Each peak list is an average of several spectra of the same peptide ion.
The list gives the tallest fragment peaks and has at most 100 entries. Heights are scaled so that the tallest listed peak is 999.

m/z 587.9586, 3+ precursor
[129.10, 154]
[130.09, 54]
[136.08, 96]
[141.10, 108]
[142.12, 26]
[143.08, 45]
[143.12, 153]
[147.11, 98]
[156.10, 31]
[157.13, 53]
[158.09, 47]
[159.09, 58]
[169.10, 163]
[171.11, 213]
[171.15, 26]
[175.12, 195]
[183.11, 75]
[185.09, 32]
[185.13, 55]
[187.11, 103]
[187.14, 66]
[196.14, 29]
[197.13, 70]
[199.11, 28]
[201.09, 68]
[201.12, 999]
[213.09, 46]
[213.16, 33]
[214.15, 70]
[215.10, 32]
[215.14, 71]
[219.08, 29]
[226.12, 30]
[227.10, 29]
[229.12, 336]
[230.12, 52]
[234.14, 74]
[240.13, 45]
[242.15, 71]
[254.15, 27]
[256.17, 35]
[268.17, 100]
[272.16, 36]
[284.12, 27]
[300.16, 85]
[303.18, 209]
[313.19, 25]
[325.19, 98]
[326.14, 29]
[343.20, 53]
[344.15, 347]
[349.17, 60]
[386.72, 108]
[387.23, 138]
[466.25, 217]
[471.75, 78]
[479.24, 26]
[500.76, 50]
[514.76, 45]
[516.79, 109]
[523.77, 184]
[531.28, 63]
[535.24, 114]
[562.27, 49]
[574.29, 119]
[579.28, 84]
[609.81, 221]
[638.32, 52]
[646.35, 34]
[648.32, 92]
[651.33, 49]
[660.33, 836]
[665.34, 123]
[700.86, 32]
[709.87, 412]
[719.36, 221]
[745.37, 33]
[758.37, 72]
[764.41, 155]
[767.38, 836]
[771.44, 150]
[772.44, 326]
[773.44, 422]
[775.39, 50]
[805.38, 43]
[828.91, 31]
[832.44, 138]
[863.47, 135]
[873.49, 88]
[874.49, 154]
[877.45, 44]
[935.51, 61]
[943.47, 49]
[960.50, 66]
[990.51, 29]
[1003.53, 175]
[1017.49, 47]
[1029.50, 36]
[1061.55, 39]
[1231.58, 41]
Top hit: DLDVTATN(deam)RETLEQR
Reliability: 99%
Chemical formula: C71H120N22O30
Calculated mass: 1760.8541 Da
Bonds covered: 11 of 14
Protein: Carbonic anhydrase 2 (can, P61517)
Residues: 190-204
Species: Escherichia coli
Residues whose order the peaks leave open: D1-L2, T11-E13
Peak identities:
mz,ion
158.09,y(1)-NH3
175.12,y(1)
187.11,internal DV-CO
187.14,internal TL-CO
197.13,internal TL-H2O
201.12,a(2)
215.10,internal DV
215.14,internal TL
229.12,b(2)
254.15,internal VTA-H2O
272.16,internal VTA
303.18,y(2)
326.14,b(3)-H2O
344.15,b(3)
466.25,y(7)(2+)
514.76,y(8)-H2O(2+)
523.77,y(8)(2+)
574.29,y(9)(2+)
609.81,y(10)(2+)
646.35,y(5)
651.33,y(11)-H2O(2+)
660.33,y(11)(2+)
700.86,y(12)-H2O(2+)
709.87,y(12)(2+)
758.37,y(6)-NH3
767.38,y(13)(2+)
775.39,y(6)
1029.50,y(8)-NH3

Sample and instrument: The sample under study is from Escherichia coli. Fragmentation = HCD.